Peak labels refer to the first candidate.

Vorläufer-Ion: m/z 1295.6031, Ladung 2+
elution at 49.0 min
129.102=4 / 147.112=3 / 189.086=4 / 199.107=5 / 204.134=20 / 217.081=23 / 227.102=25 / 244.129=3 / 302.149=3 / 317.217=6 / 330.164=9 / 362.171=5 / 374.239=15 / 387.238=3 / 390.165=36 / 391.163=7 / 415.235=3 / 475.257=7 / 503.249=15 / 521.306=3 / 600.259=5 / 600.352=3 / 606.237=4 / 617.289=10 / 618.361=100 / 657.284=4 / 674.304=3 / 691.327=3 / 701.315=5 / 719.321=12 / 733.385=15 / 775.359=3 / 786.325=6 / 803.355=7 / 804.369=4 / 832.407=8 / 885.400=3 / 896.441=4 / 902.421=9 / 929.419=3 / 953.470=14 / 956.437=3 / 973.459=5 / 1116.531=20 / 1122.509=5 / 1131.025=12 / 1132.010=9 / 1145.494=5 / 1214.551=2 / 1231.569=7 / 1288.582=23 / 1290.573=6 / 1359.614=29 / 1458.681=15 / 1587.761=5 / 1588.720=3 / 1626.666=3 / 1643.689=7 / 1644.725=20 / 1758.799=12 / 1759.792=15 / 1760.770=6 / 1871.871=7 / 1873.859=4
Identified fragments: 147.11 (y1 +K), 204.13 (y2 +G), 317.22 (y3 +L), 374.24 (y4 +G), 521.31 (y5 +F), 618.36 (y6 +P), 733.39 (y7 +D), 896.44 (y8 +Y), 953.47 (y9 +G), 1116.53 (y10 +Y), 1288.58 (y12 +GD), 1359.61 (y13 +A), 1458.68 (y14 +V), 1758.80 (y17 +NGE), 1871.87 (y18 +L), 1131.03 (y21++ +PEY), 217.08 (b2 +SE), 330.16 (b3 +I), 719.32 (b6 +PEY), 832.41 (b7 +L), 1231.57 (b11), 129.10 (y1-H2O), 1122.51 (y21-NH3++), 701.32 (b6-H2O), 929.42 (b8-NH3), 1214.55 (b11-NH3), 189.09 (a2), 691.33 (a6), 199.11 (internal-PE-CO), 227.10 (internal-PE), 302.15 (internal-PFG), 390.17 (internal-PEY), 415.24 (internal-PFGL), 503.25 (internal-IPEY), 617.29 (internal-PEYLN), 1759.79 (y17 M+1)
Proposed peptide: SEIPEYLNGEVAGDYGYDPFGLGK
Match confidence: firm, 99%
Other candidates: none
Molecular formula: C118H168N26O40 | Calculated mass: 2589.1911 Da | Error: +0.2 ppm | Bond coverage: 17 of 23 | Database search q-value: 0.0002 | Order not shown by the fragments: S1-E2, P4-Y6, N8-E10, G13-D14

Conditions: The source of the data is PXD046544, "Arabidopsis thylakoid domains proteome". Sample: Arabidopsis thaliana. Thylakoids from rosettes solubilised with digitonin, fractions pelleted by differential centrifugation; short SDS-PAGE, in-gel trypsin digestion; C18 nanoLC 60 min gradient, Q Exactive HF data-dependent MS/MS, iRT peptides spiked. Recorded for this sample: strain: Col-0; genotype: wild type; material: thylakoid stroma lamellae fraction. The proteins were cleaved with trypsin. These are HCD spectra.